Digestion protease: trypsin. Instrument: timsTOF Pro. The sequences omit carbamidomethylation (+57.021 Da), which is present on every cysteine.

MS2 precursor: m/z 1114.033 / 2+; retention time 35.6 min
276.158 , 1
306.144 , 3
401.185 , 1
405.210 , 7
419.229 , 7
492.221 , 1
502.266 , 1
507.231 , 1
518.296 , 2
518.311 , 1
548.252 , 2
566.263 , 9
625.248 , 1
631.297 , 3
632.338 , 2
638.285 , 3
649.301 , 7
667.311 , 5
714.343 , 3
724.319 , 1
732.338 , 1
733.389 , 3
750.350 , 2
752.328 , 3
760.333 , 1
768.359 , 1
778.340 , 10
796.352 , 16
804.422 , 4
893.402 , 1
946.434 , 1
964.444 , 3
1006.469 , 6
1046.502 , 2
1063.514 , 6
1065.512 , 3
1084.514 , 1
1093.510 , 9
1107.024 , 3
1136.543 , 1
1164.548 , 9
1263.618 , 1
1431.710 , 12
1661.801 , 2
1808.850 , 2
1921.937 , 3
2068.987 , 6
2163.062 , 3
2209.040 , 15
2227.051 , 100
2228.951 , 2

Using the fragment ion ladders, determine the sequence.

Given a precursor m/z of 1114.033 and a charge of 2+, the neutral mass equals 2226.051 Da.

y-ion series, C-terminus onward, starting at 19.018 (water plus a proton):
y? 405.210: +386.192 = a stretch that the mass alone does not identify
y? 518.296: +113.086 = L/I
y? 632.338: +114.042 = N
y? 733.389: +101.051 = T
y? 804.422: +71.033 = A
y? 1006.469: +202.047 = a mass that would fit D + S
y? 1093.510: +87.041 = S
y? 1164.548: +71.038 = A
y? 1263.618: +99.070 = V
y? 1431.710: +168.092 = a mass that would fit A + P
y? 1661.801: +230.091 = a mass that would fit E + T, or M + V
y? 1808.850: +147.049 = M(+15.99)
y? 1921.937: +113.087 = L/I
y? 2068.987: +147.050 = F
Delta (MH+ - last y): 158.07 = a mass that would fit A + S, or G + T

Here is the b series, read from the N-terminus and starting from a proton (1.007):
b? 306.144: +305.137 = a stretch that the mass alone does not identify
b? 419.229: +113.085 = L/I
b? 566.263: +147.034 = M(+15.99)
b? 667.311: +101.048 = T
b? 796.352: +129.041 = E
b? 893.402: +97.050 = P
b? 964.444: +71.042 = A
b? 1063.514: +99.070 = V

The steps fix [158.07]FLM[+15.9949]TEPAVAS[202.047]ATNL[386.192], where a mass stands for residues that they leave open. Any L could be I.

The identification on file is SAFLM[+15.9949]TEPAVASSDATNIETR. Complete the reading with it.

158.07 = SA (calculated 158.069)
202.047 = SD (calculated 202.059)
386.192 = ETR (calculated 386.191)
Total: 2226.047 Da calculated, 2226.051 Da from the precursor.

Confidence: confident
Identified fragments: 306.14 b3, 405.21 y3, 419.23 b4, 502.27 b5-64, 518.30 y4, 548.25 b5-18, 566.26 b5, 632.34 y5, 649.30 b6-18, 667.31 b6, 733.39 y6, 768.36 a7, 778.34 b7-18, 796.35 b7, 804.42 y7, 893.40 b8, 946.43 b9-18, 964.44 b9, 1006.47 y9, 1063.51 b10, 1093.51 y10, 1164.55 y11, 1263.62 y12, 1431.71 y14, 1661.80 y16, 1808.85 y17, 1921.94 y18, 2068.99 y19, 2227.05 p